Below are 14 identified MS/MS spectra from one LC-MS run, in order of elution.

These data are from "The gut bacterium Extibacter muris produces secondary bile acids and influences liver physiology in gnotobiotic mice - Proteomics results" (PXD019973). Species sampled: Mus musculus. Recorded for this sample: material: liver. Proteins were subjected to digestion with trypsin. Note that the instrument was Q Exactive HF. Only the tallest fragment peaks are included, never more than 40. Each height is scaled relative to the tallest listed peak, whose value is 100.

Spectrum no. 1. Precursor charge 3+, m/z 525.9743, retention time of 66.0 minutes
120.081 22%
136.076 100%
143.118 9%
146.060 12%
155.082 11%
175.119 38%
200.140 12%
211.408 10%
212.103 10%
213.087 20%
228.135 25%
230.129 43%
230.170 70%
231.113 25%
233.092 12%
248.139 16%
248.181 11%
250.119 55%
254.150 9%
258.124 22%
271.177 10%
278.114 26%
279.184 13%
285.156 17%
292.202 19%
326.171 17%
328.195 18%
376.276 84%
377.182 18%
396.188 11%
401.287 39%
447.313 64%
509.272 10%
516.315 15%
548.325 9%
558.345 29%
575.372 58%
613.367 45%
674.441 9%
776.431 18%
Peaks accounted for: 376.276 [y1], 447.313 [y2], 575.372 [y3], 674.441 [y4], 278.114 [b2], 377.182 [b3], 558.345 [y3-NH3], 250.119 [a2], 200.140 [internal VQ-CO], 228.135 [internal VQ], 285.156 [internal VQG], 136.076 [imm Y], 230.170 [cleaved tag]
Leading candidate: NYVQGINLVQAK[TMT6plex]
Confidence: secure

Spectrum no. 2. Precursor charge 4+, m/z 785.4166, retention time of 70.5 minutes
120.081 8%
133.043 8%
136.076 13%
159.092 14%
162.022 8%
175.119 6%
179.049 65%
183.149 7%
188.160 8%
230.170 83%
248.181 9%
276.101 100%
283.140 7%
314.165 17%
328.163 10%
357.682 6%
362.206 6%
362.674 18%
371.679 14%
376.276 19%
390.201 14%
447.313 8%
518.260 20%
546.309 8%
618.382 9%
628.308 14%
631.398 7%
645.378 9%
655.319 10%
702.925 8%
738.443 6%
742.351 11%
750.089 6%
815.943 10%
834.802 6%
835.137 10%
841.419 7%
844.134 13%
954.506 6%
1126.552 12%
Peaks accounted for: 179.049 [y1], 276.101 [y2], 390.201 [b1], 518.260 [b2], 655.319 [b3], 328.163 [b3++], 742.351 [b4], 371.679 [b4++], 841.419 [b5], 954.506 [b6], 1126.552 [b8], 815.943 [b10++], 750.089 [b13+++], 844.134 [b16+++], 362.674 [b4-H2O++], 628.308 [b9-H2O++], 362.206 [a1], 283.140 [internal PGQ], 618.382 [internal K[TMT6plex]PY], 120.081 [imm F], 133.043 [imm C(cam)], 136.076 [imm Y], 230.170 [cleaved tag]
Leading candidate: [TMT6plex]-C[Carbamidomethyl]QHSVLGDFK[TMT6plex]PYK[TMT6plex]PGQAYVPC[Carbamidomethyl]
Confidence: secure

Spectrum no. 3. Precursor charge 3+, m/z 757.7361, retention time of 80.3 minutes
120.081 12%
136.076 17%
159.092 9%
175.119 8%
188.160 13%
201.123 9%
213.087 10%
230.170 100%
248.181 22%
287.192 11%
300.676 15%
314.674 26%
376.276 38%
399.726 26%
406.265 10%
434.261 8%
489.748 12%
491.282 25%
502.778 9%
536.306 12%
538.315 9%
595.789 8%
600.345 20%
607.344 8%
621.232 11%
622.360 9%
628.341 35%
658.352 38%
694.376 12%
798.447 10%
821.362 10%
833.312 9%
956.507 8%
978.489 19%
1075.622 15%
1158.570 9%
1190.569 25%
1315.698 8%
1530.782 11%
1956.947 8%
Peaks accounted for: 376.276 [y1], 536.306 [y2], 607.344 [y3], 694.376 [y4], 956.507 [y6], 1190.569 [y8], 595.789 [y8++], 1530.782 [y12], 287.192 [b1], 434.261 [b2], 491.282 [b3], 628.341 [b4], 314.674 [b4++], 798.447 [b6], 399.726 [b6++], 1315.698 [b11], 658.352 [b11++], 406.265 [a2], 600.345 [a4], 120.081 [imm F], 136.076 [imm Y], 230.170 [cleaved tag]
Leading candidate: [TMT6plex]-GFGHIGIAVPDVYSAC[Carbamidomethyl]K[TMT6plex], carrying a sodium ion in place of a proton (+21.982 Da) at an undetermined site
Confidence: probable

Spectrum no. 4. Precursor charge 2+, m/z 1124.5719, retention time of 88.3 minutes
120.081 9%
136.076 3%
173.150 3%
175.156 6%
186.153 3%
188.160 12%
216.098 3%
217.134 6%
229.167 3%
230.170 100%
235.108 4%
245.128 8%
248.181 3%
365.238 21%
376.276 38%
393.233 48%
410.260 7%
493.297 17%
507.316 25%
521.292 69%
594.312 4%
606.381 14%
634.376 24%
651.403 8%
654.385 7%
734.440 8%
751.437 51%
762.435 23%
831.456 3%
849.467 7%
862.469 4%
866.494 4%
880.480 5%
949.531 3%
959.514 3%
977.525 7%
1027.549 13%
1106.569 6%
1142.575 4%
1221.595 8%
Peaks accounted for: 376.276 [y1], 507.316 [y2], 654.385 [y3], 751.437 [y4], 880.480 [y5], 1027.549 [y6], 1142.575 [y7], 393.233 [b1], 521.292 [b2], 634.376 [b3], 762.435 [b4], 849.467 [b5], 977.525 [b6], 1106.569 [b7], 1221.595 [b8], 862.469 [y5-H2O], 831.456 [b5-H2O], 959.514 [b6-H2O], 365.238 [a1], 493.297 [a2], 606.381 [a3], 734.440 [a4], 949.531 [a6], 216.098 [internal QS], 217.134 [internal PF-CO], 245.128 [internal PF], 120.081 [imm F], 136.076 [imm Y], 230.170 [cleaved tag]
Leading candidate: [TMT6plex]-YQLQSQEN[Deamidated]FEPFMK[TMT6plex]
Confidence: secure

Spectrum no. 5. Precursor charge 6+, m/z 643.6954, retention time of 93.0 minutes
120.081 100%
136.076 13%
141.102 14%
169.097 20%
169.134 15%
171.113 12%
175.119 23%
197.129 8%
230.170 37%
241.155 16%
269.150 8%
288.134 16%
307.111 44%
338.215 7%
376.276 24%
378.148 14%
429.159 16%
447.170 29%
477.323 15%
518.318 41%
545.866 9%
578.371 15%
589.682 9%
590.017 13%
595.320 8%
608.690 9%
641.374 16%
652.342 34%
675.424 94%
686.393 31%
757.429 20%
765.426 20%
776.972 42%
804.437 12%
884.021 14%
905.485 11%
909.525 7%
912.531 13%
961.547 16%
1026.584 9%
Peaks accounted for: 175.119 [y1], 595.320 [y5], 652.342 [y6], 765.426 [y7], 961.547 [y9], 545.866 [b5++], 776.972 [b9++], 518.318 [b9+++], 884.021 [b11++], 589.682 [b11+++], 912.531 [b12++], 608.690 [b12+++], 1026.584 [b14++], 141.102 [internal PA-CO], 169.097 [internal PA], 169.134 [internal PV-CO], 171.113 [internal GL], 197.129 [internal PV], 120.081 [imm F], 136.076 [imm Y], 230.170 [cleaved tag], 590.017 [b11+++ isotope]
Leading candidate: [TMT6plex]-K[TMT6plex]RPIHLSFDVDGLDPAFTPATGTPVLGGLSYR with an M+1 precursor
Confidence: probable

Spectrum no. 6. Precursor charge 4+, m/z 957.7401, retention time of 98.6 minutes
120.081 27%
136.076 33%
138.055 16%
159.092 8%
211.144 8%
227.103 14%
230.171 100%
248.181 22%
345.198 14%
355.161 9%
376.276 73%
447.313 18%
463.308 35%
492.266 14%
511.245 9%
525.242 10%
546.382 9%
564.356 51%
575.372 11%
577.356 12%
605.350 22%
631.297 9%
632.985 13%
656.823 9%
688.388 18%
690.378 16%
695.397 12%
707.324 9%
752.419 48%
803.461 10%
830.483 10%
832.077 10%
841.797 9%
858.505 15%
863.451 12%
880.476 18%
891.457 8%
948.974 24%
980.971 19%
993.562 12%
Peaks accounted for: 376.276 [y1], 463.308 [y2], 564.356 [y3], 695.397 [y4], 752.419 [y5], 880.476 [y6], 993.562 [y7], 345.198 [b1], 492.266 [b2], 605.350 [b3], 525.242 [b6++], 980.971 [b11++], 863.451 [y6-NH3], 688.388 [b4-CH4SO], 577.356 [a3], 227.103 [internal PE], 120.081 [imm F], 136.076 [imm Y], 230.171 [cleaved tag]
Leading candidate: [TMT6plex]-DFIM[Oxidation]HC[Carbamidomethyl]FEYK[TMT6plex]DPETGVNYLIQGMTSK[TMT6plex] with an M+1 precursor
Confidence: probable

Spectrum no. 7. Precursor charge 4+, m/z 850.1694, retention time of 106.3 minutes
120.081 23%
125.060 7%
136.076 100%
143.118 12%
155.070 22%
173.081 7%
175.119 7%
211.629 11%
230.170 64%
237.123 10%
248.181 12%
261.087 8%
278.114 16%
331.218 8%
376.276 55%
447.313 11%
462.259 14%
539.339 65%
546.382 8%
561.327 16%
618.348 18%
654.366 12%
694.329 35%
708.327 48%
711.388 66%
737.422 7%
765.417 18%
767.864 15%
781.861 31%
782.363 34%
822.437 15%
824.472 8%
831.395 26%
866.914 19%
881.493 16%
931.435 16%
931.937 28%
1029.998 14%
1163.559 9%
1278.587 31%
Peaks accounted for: 376.276 [y1], 539.339 [y2], 654.366 [y3], 711.388 [y4], 824.472 [y5], 881.493 [y6], 331.218 [b1], 462.259 [b2], 561.327 [b3], 618.348 [b4], 765.417 [b5], 822.437 [b6], 1163.559 [b9], 1278.587 [b10], 708.327 [b11++], 781.861 [b12++], 831.395 [b13++], 866.914 [b14++], 931.435 [b15++], 737.422 [a5], 278.114 [internal YN], 120.081 [imm F], 136.076 [imm Y], 230.170 [cleaved tag], 782.363 [b12++ isotope], 931.937 [b15++ isotope]
Leading candidate: [TMT6plex]-TMVGFGPEDDHFVAELTYNYGIGDYK[TMT6plex] with an M+1 precursor
Confidence: secure

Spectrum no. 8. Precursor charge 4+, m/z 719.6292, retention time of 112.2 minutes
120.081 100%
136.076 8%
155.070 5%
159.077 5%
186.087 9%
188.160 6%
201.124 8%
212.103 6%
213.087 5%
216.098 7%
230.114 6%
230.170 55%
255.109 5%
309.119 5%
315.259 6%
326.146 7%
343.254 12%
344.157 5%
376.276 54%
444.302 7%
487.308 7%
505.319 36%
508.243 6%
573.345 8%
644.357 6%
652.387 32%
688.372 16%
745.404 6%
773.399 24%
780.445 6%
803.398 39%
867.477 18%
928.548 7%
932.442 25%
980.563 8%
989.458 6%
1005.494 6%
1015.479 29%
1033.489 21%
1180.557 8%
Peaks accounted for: 376.276 [y1], 505.319 [y2], 652.387 [y3], 780.445 [y4], 867.477 [y5], 980.563 [y6], 343.254 [b1], 444.302 [b2], 573.345 [b3], 688.372 [b4], 803.398 [b5], 932.442 [b6], 1033.489 [b7], 1180.557 [b8], 487.308 [y2-H2O], 1015.479 [b7-H2O], 315.259 [a1], 1005.494 [a7], 159.077 [internal SA], 186.087 [internal AN], 201.124 [internal LS], 212.103 [internal ASA-H2O], 216.098 [internal SQ], 230.114 [internal ASA], 344.157 [internal SANA], 120.081 [imm F], 230.170 [cleaved tag]
Leading candidate: [TMT6plex]-LTEDDETFLSANASAVLSQFEK[TMT6plex] with an M+2 precursor
Confidence: secure

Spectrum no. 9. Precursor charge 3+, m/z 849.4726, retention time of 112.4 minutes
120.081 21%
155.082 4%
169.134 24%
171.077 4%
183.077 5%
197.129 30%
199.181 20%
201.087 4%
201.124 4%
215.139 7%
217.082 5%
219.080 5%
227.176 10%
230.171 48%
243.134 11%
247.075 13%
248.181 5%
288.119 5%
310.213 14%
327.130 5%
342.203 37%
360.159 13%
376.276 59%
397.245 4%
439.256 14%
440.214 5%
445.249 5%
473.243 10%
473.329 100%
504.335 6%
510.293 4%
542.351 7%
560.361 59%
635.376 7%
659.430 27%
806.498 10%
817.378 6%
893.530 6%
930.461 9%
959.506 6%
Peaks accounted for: 376.276 [y1], 473.329 [y2], 560.361 [y3], 659.430 [y4], 806.498 [y5], 893.530 [y6], 227.176 [b2], 342.203 [b3], 473.243 [b4], 930.461 [b9], 542.351 [y3-H2O], 199.181 [a2], 445.249 [a4], 169.134 [internal PV-CO], 183.077 [internal EA-H2O], 197.129 [internal PV], 201.087 [internal EA], 201.124 [internal LS], 215.139 [internal IE-CO], 217.082 [internal SE], 219.080 [internal DM-CO], 243.134 [internal IE], 247.075 [internal DM], 288.119 [internal SEA], 310.213 [internal LPV], 360.159 [internal IDM], 439.256 [internal PVIE], 510.293 [internal PVIEA], 120.081 [imm F], 230.171 [cleaved tag]
Leading candidate: LIDMLSEAGLPVIEATSFVSPK[TMT6plex]
Confidence: probable

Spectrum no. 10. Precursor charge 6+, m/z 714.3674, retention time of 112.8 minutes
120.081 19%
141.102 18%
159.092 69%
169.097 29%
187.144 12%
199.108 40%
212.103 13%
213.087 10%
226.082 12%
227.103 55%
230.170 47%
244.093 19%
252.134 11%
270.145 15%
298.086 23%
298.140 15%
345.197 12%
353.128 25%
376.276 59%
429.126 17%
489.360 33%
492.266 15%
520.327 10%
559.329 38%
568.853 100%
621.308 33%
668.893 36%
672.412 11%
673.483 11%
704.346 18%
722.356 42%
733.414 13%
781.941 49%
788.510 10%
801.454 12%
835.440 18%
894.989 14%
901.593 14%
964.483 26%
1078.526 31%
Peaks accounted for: 376.276 [y1], 489.360 [y2], 520.327 [y7++], 568.853 [y8++], 668.893 [y10++], 733.414 [y11++], 781.941 [y12++], 894.989 [y14++], 345.197 [b1], 492.266 [b2], 621.308 [b3], 722.356 [b4], 835.440 [b5], 964.483 [b6], 1078.526 [b7], 704.346 [b4-H2O], 141.102 [internal PA-CO], 169.097 [internal PA], 199.108 [internal TP], 226.082 [internal EN-H2O], 227.103 [internal EP], 244.093 [internal EN], 252.134 [internal PAT-H2O], 270.145 [internal PAT], 298.140 [internal EPA], 120.081 [imm F], 159.092 [imm W], 230.170 [cleaved tag]
Leading candidate: [TMT6plex]-DFETLENWMLQTLNEEPATPEPEAEPPRAPELK[TMT6plex] with an M+1 precursor
Confidence: probable

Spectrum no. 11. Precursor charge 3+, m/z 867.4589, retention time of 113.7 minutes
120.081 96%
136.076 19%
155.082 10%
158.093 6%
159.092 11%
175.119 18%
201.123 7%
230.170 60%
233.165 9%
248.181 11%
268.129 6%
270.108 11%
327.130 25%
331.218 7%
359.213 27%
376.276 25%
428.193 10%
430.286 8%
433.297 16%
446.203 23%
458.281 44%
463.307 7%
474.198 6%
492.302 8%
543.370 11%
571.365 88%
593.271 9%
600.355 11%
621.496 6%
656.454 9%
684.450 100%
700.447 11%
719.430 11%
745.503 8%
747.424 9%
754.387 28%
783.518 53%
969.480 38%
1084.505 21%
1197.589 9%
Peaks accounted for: 175.119 [y1], 754.387 [y6], 969.480 [y9], 1084.505 [y10], 1197.589 [y11], 359.213 [b1], 458.281 [b2], 571.365 [b3], 684.450 [b4], 783.518 [b5], 158.093 [y1-NH3], 331.218 [a1], 430.286 [a2], 543.370 [a3], 656.454 [a4], 155.082 [internal PG], 270.108 [internal PGN[Deamidated]], 327.130 [internal PGN[Deamidated]G], 474.198 [internal PGN[Deamidated]GF], 120.081 [imm F], 230.170 [cleaved tag]
Leading candidate: [TMT6plex]-EVLLVPGN[Deamidated]GFFIDGSAPTSFFR
Confidence: probable

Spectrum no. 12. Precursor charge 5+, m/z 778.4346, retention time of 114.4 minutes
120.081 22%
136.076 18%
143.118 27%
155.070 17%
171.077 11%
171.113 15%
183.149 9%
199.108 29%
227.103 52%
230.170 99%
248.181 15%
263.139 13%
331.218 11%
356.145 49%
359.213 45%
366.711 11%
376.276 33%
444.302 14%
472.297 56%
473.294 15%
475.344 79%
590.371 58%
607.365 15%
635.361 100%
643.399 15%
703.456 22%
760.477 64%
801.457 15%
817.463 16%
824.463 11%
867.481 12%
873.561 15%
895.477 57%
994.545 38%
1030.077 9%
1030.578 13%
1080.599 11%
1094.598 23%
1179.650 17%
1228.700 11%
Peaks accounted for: 475.344 [y2], 590.371 [y3], 703.456 [y4], 760.477 [y5], 873.561 [y6], 1228.700 [y9], 359.213 [b1], 472.297 [b2], 635.361 [b3], 895.477 [b5], 994.545 [b6], 817.463 [b11++], 1030.077 [b15++], 1094.598 [b16++], 1179.650 [b18++], 331.218 [a1], 444.302 [a2], 607.365 [a3], 867.481 [a5], 143.118 [internal LG-CO], 171.113 [internal LG], 199.108 [internal PT], 227.103 [internal PE], 263.139 [internal YV], 356.145 [internal PEE], 473.294 [internal DK[TMT6plex]], 643.399 [internal GLDK[TMT6plex]], 136.076 [imm Y], 230.170 [cleaved tag], 1030.578 [b15++ isotope]
Leading candidate: [TMT6plex]-EIYPYVIQELRPTLNELGISTPEELGLDK[TMT6plex]V with an M+1 precursor
Confidence: secure

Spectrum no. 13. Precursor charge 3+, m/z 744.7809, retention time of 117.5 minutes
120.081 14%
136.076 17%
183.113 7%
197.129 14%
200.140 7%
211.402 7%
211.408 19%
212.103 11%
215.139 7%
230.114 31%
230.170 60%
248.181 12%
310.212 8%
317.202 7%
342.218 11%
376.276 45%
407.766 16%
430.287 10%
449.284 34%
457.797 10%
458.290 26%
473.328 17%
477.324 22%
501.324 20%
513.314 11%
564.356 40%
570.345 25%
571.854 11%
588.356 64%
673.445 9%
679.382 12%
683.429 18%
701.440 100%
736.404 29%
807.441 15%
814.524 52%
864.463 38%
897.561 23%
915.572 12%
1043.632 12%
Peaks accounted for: 376.276 [y1], 477.324 [y2], 564.356 [y3], 679.382 [y4], 736.404 [y5], 807.441 [y6], 864.463 [y7], 317.202 [b1], 430.287 [b2], 501.324 [b3], 588.356 [b4], 701.440 [b5], 814.524 [b6], 915.572 [b7], 1043.632 [b8], 570.345 [b4-H2O], 683.429 [b5-H2O], 897.561 [b7-H2O], 473.328 [a3], 673.445 [a5], 197.129 [internal LT-H2O], 212.103 [internal TQ-H2O], 215.139 [internal LT], 230.114 [internal TQ], 230.170 [cleaved tag]
Leading candidate: [TMT6plex]-SIASLLTQVLLGAGDSTK[TMT6plex]
Confidence: secure

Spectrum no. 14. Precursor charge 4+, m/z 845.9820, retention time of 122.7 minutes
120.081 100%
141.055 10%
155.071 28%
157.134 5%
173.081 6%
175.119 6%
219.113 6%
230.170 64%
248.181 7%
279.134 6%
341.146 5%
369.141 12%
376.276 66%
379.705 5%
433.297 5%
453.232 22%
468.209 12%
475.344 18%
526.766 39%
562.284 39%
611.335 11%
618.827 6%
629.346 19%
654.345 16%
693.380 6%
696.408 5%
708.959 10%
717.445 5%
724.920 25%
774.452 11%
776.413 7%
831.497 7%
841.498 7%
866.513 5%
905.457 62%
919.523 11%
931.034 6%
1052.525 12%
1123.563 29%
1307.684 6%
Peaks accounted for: 376.276 [y1], 475.344 [y2], 717.445 [y4], 919.523 [y6], 696.408 [y8++], 724.920 [y9++], 774.452 [y10++], 866.513 [y12++], 931.034 [y13++], 629.346 [b5], 776.413 [b6], 905.457 [b7], 1052.525 [b8], 1123.563 [b9], 1307.684 [b11], 611.335 [b5-H2O], 219.113 [internal FA], 120.081 [imm F], 230.170 [cleaved tag]
Leading candidate: [TMT6plex]-GPGTSFEFALAIVEALVGK[TMT6plex]DMANQVK[TMT6plex] with an M+1 precursor
Confidence: secure